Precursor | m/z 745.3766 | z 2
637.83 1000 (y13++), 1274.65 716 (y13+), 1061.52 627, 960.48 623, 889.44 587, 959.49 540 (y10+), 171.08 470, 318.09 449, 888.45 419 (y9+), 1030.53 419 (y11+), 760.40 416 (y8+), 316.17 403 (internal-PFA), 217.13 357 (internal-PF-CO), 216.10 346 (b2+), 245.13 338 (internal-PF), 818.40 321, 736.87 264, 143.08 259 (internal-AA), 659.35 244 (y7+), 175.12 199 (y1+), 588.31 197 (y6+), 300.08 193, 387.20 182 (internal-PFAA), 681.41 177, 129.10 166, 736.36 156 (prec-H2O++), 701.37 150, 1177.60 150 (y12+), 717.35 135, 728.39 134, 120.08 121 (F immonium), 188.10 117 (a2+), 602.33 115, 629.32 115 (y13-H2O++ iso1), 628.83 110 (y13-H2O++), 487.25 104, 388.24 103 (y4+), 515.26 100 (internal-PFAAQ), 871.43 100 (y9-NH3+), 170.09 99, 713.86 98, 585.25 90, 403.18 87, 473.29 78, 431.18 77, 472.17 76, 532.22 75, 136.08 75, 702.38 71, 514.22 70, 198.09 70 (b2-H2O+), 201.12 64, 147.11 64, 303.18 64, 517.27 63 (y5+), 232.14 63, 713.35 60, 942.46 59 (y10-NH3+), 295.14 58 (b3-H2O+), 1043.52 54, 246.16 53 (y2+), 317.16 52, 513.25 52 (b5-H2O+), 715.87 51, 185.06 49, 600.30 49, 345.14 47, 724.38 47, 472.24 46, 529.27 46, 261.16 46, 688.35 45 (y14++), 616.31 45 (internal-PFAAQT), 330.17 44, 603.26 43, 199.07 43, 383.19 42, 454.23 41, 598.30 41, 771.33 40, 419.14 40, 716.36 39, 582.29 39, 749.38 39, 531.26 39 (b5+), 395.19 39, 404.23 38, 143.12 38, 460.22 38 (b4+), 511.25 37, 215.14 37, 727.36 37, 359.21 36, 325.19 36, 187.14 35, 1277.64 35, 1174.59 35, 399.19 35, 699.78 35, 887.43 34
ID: [Carbamidomethyl]-GTPFAAQTAAEAAAR
Confidence: moderate
Observed mass: 1488.739 Da

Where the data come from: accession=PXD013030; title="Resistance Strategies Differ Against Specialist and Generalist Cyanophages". Conditions of this sample: organism: Synechococcus; treatment: cyanophage infection. Enzymatic digestion was performed using trypsin. Fragmentation by HCD; spectra measured on Q Exactive.